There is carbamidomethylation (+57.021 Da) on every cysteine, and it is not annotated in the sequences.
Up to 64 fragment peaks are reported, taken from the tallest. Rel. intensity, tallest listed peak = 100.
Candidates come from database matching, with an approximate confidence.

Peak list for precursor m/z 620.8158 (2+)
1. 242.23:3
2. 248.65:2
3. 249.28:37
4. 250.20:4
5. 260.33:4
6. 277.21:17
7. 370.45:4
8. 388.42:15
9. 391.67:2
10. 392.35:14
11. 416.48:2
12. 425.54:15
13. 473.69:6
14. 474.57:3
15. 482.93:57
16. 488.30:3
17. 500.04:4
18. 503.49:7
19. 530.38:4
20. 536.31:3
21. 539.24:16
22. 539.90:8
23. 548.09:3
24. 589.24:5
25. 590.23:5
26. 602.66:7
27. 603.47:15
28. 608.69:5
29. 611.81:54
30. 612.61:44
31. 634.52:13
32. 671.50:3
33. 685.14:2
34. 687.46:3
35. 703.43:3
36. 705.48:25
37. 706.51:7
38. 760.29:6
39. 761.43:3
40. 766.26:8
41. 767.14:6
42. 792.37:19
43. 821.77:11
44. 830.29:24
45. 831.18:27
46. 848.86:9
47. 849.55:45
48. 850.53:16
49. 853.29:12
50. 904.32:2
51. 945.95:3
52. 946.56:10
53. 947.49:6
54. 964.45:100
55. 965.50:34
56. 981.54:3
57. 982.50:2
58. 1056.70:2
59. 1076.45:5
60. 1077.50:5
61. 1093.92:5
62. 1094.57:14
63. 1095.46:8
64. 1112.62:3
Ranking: {"YLDGSAMDKLK": "99%"}
Mods: none
Molecular formula: C54H89N13O18S
Theoretical neutral mass: 1239.6169 Da
Intensity explained: 68%
Cleavages seen: 9 of 10
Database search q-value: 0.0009
Precursor neutral mass: 1239.617 Da
Order taken from the database: Y1-L2
Fragment ions:
m/z 242.23: y2-H2O
m/z 249.28: a2
m/z 260.33: y2
m/z 277.21: b2
m/z 370.45: y3-H2O
m/z 388.42: y3
m/z 392.35: b3
m/z 425.54: y8++
m/z 482.93: y9++
m/z 503.49: y4
m/z 536.31: b5
m/z 589.24: b6-H2O
m/z 611.81: prec-H2O++
m/z 634.52: y5
m/z 687.46: y6-H2O
m/z 705.48: y6
m/z 706.51: y6 iso1
m/z 792.37: y7
m/z 849.55: y8
m/z 850.53: y8 iso1
m/z 853.29: b8
m/z 946.56: y9-H2O
m/z 964.45: y9
m/z 965.50: y9 iso1
m/z 981.54: b9
m/z 982.50: b9 iso1
m/z 1076.45: b10-H2O
m/z 1094.57: b10
m/z 1095.46: b10 iso1

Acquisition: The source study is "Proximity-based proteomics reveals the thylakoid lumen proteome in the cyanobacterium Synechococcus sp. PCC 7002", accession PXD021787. Species listed for the study: Synechococcus sp. and Picosynechococcus sp. PCC 7002. Sample conditions: strain: PCC 7002; material: cells; medium: A+ medium, 37 °C, continuous light; treatment: biotin-phenol 2.5 mM 30 min then H2O2 10 mM 1 min (APEX2 labelling); extract: streptavidin enrichment of biotinylated proteins, on-bead trypsin digest. Digest: trypsin. The instrument used was Q Exactive HF-X. Expect fragment mass errors of up to 0.5 m/z.